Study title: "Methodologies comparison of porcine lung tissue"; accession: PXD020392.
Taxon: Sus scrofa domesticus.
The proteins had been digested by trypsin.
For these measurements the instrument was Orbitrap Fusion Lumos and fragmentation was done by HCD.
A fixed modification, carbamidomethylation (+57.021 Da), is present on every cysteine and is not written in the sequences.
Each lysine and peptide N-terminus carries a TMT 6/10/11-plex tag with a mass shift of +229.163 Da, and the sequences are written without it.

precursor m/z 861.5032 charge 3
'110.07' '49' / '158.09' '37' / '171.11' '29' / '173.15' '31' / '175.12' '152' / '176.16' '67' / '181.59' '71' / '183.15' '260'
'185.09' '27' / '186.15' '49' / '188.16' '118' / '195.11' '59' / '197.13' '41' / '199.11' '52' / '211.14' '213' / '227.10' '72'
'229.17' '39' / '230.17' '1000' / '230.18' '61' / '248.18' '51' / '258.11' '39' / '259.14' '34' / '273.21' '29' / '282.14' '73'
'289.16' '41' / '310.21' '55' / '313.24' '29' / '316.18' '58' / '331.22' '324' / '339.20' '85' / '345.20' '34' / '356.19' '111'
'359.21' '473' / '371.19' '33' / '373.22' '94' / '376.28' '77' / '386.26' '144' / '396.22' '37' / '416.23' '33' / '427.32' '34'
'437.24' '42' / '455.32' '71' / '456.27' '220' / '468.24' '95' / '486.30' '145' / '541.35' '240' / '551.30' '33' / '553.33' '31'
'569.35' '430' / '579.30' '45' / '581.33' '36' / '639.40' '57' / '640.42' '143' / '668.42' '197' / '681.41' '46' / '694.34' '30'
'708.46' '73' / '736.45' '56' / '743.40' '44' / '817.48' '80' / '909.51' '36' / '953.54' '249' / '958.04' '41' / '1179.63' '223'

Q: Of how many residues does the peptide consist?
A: Residue count: 19.

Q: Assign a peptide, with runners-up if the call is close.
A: EPLVPPSPKPEPIQELPTR, probability 99%

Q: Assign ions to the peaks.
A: y1-NH3 at 158.09; PT-CO internal at 171.11; y1 at 175.12; PL-CO internal at 183.15; PS internal at 185.09; PP internal at 195.11; VP internal at 197.13; PT internal at 199.11; PL internal at 211.14; PE internal at 227.10; intact tag at 230.17; QE internal at 258.11; y2-NH3 at 259.14; PPS internal at 282.14; PLV internal at 310.21; a1 at 331.22; PIQ internal at 339.20; y3-NH3 at 356.19; b1 at 359.21; IQE internal at 371.19; y3 at 373.22; PK-CO internal at 427.32; PEPI internal at 437.24; PK internal at 455.32; b2 at 456.27; EPIQ internal at 468.24; y4 at 486.30; a3 at 541.35; b3 at 569.35; PIQEL internal at 581.33; PSPK internal at 639.40; a4 at 640.42; b4 at 668.42; PKPE internal at 681.41; PEPIQE internal at 694.34; PPSPK internal at 736.45; y6 at 743.40; y12++ at 817.48; y14++ at 909.51; y8 at 953.54; y15++ at 958.04; y10 at 1179.63

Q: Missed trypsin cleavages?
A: No missed cleavages.

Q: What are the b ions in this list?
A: b1, b2, b3 and b4.

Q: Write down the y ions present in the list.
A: y1, y3, y4, y6, y8, y10, y12, y14 and y15.